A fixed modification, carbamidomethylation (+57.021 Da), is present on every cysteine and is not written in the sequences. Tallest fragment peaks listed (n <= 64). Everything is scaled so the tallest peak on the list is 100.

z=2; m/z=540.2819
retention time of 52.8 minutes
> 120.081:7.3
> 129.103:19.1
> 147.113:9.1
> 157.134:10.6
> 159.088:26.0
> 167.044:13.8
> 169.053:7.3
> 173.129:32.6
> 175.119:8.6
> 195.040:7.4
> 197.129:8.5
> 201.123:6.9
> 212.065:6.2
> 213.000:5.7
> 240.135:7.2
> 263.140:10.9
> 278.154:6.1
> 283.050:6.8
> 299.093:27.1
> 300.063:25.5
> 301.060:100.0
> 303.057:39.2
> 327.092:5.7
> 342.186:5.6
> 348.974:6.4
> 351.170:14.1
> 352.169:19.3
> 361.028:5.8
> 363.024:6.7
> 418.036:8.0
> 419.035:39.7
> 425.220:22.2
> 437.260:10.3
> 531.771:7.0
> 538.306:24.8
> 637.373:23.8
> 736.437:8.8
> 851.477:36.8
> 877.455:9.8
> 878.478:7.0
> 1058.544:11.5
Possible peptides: {"NNDVVLFMK": "99%"}
Modifications: none
Theoretical neutral mass: 1078.5481 Da
Precursor mass error: +1.0 ppm
Matched intensity: 27%
Cleavages seen: 7 of 8
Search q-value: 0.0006
Protein: Glutaredoxin (BruAb1_0848, Q57DS0)
Neutral mass: 1078.549 Da
Interpreted peaks:
> 120.081:7.3 immonium F
> 129.103:19.1 y1-18
> 147.113:9.1 y1
> 157.134:10.6 n/a
> 159.088:26.0 n/a
> 167.044:13.8 n/a
> 169.053:7.3 n/a
> 173.129:32.6 n/a
> 175.119:8.6 n/a
> 195.040:7.4 n/a
> 197.129:8.5 n/a
> 201.123:6.9 n/a
> 212.065:6.2 b2-17
> 213.000:5.7 n/a
> 240.135:7.2 n/a
> 263.140:10.9 n/a
> 278.154:6.1 y2
> 283.050:6.8 n/a
> 299.093:27.1 n/a
> 300.063:25.5 n/a
> 301.060:100.0 n/a
> 303.057:39.2 n/a
> 327.092:5.7 b3-17
> 342.186:5.6 n/a
> 348.974:6.4 n/a
> 351.170:14.1 n/a
> 352.169:19.3 n/a
> 361.028:5.8 n/a
> 363.024:6.7 n/a
> 418.036:8.0 n/a
> 419.035:39.7 n/a
> 425.220:22.2 y3
> 437.260:10.3 n/a
> 531.771:7.0 precursor-17(2+)
> 538.306:24.8 y4
> 637.373:23.8 y5
> 736.437:8.8 y6
> 851.477:36.8 y7
> 877.455:9.8 n/a
> 878.478:7.0 n/a
> 1058.544:11.5 n/a

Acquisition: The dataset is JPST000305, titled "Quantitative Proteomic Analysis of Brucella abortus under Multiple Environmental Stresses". This one is from Brucella abortus. Sample details: strain: 104-M; material: cells. Digestion: trypsin. Acquisition instrument: Q Exactive.